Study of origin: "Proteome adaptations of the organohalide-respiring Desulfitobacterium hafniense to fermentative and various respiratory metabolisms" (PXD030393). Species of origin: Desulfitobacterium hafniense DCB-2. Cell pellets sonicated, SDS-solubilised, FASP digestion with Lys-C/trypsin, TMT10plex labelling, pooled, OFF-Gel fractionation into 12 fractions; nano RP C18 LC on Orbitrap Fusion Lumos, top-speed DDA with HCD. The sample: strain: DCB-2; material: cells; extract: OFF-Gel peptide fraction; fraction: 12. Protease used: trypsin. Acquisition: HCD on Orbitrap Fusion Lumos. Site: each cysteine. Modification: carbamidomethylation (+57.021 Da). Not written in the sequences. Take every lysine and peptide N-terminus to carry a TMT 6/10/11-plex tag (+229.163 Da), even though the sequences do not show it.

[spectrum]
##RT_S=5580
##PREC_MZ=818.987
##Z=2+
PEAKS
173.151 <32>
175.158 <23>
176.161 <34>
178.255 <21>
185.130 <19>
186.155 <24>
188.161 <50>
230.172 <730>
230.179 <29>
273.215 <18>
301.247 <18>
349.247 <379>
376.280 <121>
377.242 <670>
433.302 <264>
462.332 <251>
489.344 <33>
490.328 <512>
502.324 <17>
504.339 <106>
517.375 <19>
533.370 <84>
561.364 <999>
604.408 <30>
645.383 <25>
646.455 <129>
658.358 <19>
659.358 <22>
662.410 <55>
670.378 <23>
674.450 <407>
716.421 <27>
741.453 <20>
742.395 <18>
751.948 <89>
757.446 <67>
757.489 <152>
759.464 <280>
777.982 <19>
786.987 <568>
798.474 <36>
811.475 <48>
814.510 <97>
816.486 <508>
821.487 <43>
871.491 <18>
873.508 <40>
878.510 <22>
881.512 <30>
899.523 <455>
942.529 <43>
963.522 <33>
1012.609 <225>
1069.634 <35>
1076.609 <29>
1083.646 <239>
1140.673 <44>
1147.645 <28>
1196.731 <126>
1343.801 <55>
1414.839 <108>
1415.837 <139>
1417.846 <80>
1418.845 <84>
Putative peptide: FIALM[Oxidation]GPTGAGK
Estimated confidence: 0.99
Alternatives: n/a
Backbone bonds with an ion: 11 of 11 | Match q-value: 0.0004 | Taxon: Desulfitobacterium hafniense
Peak labels: 185.130 = internal IA, 230.172 = tag ion, 349.247 = a1, 376.280 = y1, 377.242 = b1, 433.302 = y2, 462.332 = a2, 490.328 = b2, 504.339 = y3, 533.370 = a3, 561.364 = b3, 645.383 = y5-NH3, 646.455 = a4, 662.410 = y5, 674.450 = b4, 741.453 = y6-H2O, 757.489 = b5-CH4SO, 759.464 = y6, 786.987 = p-CH4SO^2, 798.474 = y7-H2O, 814.510 = b6-CH4SO, 816.486 = y7, 821.487 = b5, 878.510 = b6, 899.523 = y8-CH4SO, 963.522 = y8, 1012.609 = y9-CH4SO, 1069.634 = b9-CH4SO, 1076.609 = b8, 1083.646 = y10-CH4SO, 1140.673 = b10-CH4SO, 1147.645 = y10, 1196.731 = y11-CH4SO